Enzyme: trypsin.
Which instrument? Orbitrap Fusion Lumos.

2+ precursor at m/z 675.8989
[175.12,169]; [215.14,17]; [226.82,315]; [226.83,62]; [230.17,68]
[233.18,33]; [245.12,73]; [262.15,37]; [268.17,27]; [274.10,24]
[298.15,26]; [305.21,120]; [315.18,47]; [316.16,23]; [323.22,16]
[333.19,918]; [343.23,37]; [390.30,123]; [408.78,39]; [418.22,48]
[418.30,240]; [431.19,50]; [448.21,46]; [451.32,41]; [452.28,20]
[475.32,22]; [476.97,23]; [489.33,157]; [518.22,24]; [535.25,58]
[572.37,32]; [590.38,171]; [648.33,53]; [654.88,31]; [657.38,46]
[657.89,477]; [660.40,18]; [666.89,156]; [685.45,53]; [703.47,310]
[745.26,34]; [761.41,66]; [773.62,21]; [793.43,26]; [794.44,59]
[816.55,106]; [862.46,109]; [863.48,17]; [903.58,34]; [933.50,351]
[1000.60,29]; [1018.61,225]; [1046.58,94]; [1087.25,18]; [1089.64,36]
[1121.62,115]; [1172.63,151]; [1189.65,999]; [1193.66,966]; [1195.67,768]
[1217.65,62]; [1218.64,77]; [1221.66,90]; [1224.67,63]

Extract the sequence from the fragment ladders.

Since the precursor at m/z 675.8989 has charge 2+, its neutral mass is 1349.783 Da.

In the y series, reading runs from the C-terminus and begins at water plus a proton (19.018):
y1 175.12: +156.10 = R
y2 262.15: +87.03 = S
y3 333.19: +71.04 = A
y4 448.21: +115.02 = D
y5 535.25: +87.04 = S
y6 648.33: +113.08 = L/I
y7 761.41: +113.08 = L/I
y8 862.46: +101.05 = T
y9 933.50: +71.04 = A
Remaining mass between the last y ion and MH+: 417.29 = L/I with the terminal +304.21

b-ion ladder, read starting at the N-terminus, from a single proton (1.007):
b1 418.30: +417.29 = L/I with the terminal +304.21
b2 489.33: +71.03 = A
b3 590.38: +101.05 = T
b4 703.47: +113.09 = L/I
b5 816.55: +113.08 = L/I
b6 903.58: +87.03 = S
b7 1018.61: +115.03 = D
b8 1089.64: +71.03 = A
Step from the final b ion to the whole peptide (MH+ - H2O): 243.14 = a gap that fits R + S (order open)

The peptide that matches is (tmtpro)-LATLLSDASR, with a calculated mass of 1349.784 Da. These steps cannot tell L from I.

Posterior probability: 0.99
Annotation:
- y1, 175.12
- y2, 262.15
- y3, 333.19
- y4, 448.21
- y5, 535.25
- y6, 648.33
- y7, 761.41
- y8, 862.46
- y9, 933.50
- b1, 418.30
- b2, 489.33
- b3, 590.38
- b4, 703.47
- b5, 816.55
- b6, 903.58
- b7, 1018.61
- b8, 1089.64
- y2-NH3, 245.12
- y3-H2O, 315.18
- y3-NH3, 316.16
- y4-NH3, 431.19
- y5-NH3, 518.22
- b3-H2O, 572.37
- b4-H2O, 685.45
- b7-H2O, 1000.60
- a1, 390.30
- p-H2O++, 666.89
- internal-TL, 215.14
- internal-SDA, 274.10
- whole tag, 305.21